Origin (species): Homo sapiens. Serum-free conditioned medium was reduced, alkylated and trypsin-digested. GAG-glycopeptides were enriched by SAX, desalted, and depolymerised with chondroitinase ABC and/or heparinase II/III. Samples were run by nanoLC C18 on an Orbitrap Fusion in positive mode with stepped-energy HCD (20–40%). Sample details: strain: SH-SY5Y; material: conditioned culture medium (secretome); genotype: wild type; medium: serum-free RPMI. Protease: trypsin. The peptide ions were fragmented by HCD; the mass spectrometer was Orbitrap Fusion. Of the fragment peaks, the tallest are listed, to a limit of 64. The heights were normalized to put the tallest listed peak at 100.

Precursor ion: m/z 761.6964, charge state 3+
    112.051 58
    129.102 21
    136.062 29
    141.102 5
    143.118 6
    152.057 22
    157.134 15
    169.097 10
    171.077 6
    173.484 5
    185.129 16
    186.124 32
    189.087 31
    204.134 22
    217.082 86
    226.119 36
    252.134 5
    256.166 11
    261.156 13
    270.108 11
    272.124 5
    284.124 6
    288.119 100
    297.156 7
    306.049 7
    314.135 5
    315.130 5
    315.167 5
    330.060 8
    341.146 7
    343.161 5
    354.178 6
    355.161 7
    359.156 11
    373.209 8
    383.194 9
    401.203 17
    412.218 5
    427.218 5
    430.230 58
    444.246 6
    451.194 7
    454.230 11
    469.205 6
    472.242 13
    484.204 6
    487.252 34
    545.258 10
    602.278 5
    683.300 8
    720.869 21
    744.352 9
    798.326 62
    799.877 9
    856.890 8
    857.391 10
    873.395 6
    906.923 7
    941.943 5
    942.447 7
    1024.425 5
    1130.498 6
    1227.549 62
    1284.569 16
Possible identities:
- SEALAVDGAGK[+57.0215]PGAEEAQDPEGK [0.60]
- SEALAVD[+57.0215]GAGKPGAEEAQDPEGK [0.10]
Positional isomers that this scan does not fully resolve.
Precursor neutral mass: 2282.067 Da
Ions assigned for the leading candidate: 288.12 is b3, 217.08 is b2, 1227.55 is y12, 430.23 is y4, 226.12 is internal PGA, 186.12 is y2-18, 189.09 is a2, 204.13 is y2, 129.10 is y1-18, 401.20 is b4, 185.13 is internal AL, 157.13 is internal AL-28, 472.24 is b5, 256.17 is internal ALA, 454.23 is b5-18, 270.11 is b3-18, 545.26 is y5, 857.39 is y17^2+ isotope, 383.19 is b4-18, 744.35 is y7, 373.21 is a4, 856.89 is y17^2+, 942.45 is y19^2+ isotope, 355.16 is internal PGAE, 341.15 is internal QDP, 484.20 is internal PGAEE, 444.25 is a5, 1130.50 is y11, 873.40 is y8, 284.12 is internal PEG, 272.12 is internal VDG, 343.16 is internal AVDG, 315.13 is internal AQD, 412.22 is y4-18, 941.94 is y19^2+, 315.17 is y3-18